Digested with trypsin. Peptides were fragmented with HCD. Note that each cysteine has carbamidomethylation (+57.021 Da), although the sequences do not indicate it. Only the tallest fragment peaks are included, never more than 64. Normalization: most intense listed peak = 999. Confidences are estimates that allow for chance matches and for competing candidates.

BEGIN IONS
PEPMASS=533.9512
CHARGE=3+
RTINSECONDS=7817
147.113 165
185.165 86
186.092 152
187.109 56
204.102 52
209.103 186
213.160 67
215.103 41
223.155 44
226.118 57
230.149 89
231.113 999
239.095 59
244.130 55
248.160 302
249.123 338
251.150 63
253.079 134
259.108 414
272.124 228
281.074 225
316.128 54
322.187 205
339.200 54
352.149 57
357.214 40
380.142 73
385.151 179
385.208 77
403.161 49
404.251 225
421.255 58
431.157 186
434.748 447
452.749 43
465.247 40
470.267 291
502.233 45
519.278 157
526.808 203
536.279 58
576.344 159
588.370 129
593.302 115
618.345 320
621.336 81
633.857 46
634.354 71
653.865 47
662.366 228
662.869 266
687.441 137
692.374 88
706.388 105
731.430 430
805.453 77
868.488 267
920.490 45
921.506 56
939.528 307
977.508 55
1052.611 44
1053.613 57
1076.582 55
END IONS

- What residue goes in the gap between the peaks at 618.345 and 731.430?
  The gap comes to 113.085. The residue that fits is leucine or isoleucine (L/I), residue mass 113.084.

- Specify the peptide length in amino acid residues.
  15 residues.

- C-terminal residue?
  Lysine, symbol K.

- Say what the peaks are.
  147.11 = y1 +K; 248.16 = y2 +T; 404.25 = y4 +GV; 519.28 = y5 +D; 618.35 = y6 +V; 731.43 = y7 +L; 868.49 = y8 +H; 434.75 = y8²⁺; 939.53 = y9 +A; 470.27 = y9²⁺; 1052.61 = y10 +I; 526.81 = y10²⁺; 576.34 = y11²⁺ +V; 633.86 = y12²⁺ +D; 662.37 = y13²⁺ +G; 230.15 = y2-H2O; 357.21 = y7-H2O²⁺; 921.51 = y9-H2O; 259.11 = b2-H2O; 316.13 = b3-H2O; 431.16 = b4-H2O; 249.12 = a2; 185.17 = VI-CO internal; 187.11 = DV-CO internal; 209.10 = AH internal; 213.16 = VI internal; 215.10 = DV internal; 223.16 = HL-CO internal; 251.15 = HL internal; 272.12 = GDV internal; 322.19 = IAH internal; 385.21 = GDVI internal; 421.26 = VIAH internal; 465.25 = HLVD internal; 634.35 = y12²⁺ 13C; 662.87 = y13²⁺ 13C; 1053.61 = y10 13C

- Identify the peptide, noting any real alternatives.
  EFGDVIAHLVDGVTK (high)

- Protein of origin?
  GTP pyrophosphokinase (B9G79_11015, A0A1Z3N9D2, Bdellovibrio bacteriovorus), residues 102 to 116 (shared; other genes: 3).

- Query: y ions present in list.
  y1, y2, y4, y5, y6, y7, y8, y9, y10, y11, y12 and y13.